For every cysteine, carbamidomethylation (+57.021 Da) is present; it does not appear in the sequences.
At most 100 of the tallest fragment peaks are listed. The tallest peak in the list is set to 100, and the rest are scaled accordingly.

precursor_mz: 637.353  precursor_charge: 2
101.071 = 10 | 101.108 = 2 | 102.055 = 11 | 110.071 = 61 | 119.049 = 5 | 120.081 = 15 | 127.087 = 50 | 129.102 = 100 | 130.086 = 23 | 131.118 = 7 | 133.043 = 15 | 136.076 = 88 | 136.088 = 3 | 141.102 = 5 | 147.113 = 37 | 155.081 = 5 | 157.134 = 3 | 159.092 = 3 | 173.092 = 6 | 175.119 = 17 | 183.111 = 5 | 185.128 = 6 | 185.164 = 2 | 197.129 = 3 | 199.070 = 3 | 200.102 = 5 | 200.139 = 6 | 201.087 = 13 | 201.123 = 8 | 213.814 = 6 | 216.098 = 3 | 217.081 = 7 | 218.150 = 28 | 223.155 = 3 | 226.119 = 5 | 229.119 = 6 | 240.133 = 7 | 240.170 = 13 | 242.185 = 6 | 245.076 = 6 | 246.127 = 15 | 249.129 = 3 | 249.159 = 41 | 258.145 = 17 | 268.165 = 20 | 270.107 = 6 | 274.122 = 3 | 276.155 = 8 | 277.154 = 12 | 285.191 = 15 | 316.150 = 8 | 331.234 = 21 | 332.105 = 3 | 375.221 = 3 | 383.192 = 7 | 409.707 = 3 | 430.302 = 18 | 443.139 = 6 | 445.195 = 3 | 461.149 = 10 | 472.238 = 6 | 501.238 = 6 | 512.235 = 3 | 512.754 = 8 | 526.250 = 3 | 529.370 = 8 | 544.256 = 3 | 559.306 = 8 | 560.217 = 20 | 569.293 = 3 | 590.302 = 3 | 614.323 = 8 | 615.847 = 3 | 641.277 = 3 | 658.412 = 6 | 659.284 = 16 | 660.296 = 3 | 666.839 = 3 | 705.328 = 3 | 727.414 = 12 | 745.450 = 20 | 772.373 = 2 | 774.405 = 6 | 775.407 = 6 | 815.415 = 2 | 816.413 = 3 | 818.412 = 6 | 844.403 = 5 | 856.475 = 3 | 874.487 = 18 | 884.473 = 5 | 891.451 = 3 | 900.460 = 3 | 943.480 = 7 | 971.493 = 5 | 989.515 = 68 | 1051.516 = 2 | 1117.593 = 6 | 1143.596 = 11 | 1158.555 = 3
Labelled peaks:
m/z 129.102: a1
m/z 989.515: y9
m/z 147.113: y1
m/z 218.150: y2
m/z 130.086: y1-NH3
m/z 331.234: y3
m/z 268.165: b2-NH3
m/z 745.450: y7
m/z 874.487: y8
m/z 430.302: y4
m/z 285.191: b2
m/z 102.055: Imm-E
m/z 461.149: int. DESE
m/z 316.150: int. SEV
m/z 529.370: y5
m/z 559.306: y10²⁺
m/z 201.123: y2-NH3
m/z 383.192: b3-NH3
m/z 943.480: b8
m/z 658.412: y6
m/z 472.238: b8²⁺
m/z 200.139: y2-H2O
m/z 971.493: y9-H2O
m/z 844.403: b7
m/z 816.413: a7
m/z 856.475: y8-H2O
m/z 512.235: b4-NH3
m/z 445.195: int. ESEV
m/z 101.108: Imm-K
Peptide call: [Carbamyl]-LKDESEVVIAK - tentative or LK[Carbamyl]DESEVVIAK - doubtful

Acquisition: Species sampled: Dreissena polymorpha. The digestion used trypsin. The mass spectrometer was Q Exactive.